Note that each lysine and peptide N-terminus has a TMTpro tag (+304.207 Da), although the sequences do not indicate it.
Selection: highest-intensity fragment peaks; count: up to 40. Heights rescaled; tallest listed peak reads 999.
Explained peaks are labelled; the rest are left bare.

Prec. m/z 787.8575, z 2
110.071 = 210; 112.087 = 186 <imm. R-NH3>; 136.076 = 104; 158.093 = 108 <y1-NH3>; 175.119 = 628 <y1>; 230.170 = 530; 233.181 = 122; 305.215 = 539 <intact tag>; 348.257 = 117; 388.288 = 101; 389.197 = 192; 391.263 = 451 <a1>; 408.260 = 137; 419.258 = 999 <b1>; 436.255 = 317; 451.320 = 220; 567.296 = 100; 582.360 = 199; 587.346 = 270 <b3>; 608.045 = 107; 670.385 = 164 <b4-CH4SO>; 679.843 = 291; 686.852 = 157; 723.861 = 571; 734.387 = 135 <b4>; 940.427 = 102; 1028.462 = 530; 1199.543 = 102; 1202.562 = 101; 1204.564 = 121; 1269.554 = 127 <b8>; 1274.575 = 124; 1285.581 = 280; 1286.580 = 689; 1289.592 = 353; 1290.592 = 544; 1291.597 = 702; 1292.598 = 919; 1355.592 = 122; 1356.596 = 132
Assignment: NPAM[Oxidation]M[Oxidation]QEMMR
Probability: 0.55
Also possible: NPAM[Oxidation]MQEM[Oxidation]MR - 0.30; NPAM[Oxidation]MQEMM[Oxidation]R - 0.10
The peaks do not settle the modification site.

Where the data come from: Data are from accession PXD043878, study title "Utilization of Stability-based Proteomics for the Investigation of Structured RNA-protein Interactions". The origin of the sample is Homo sapiens. Digestion: trypsin. These are HCD spectra acquired on Orbitrap Exploris 480.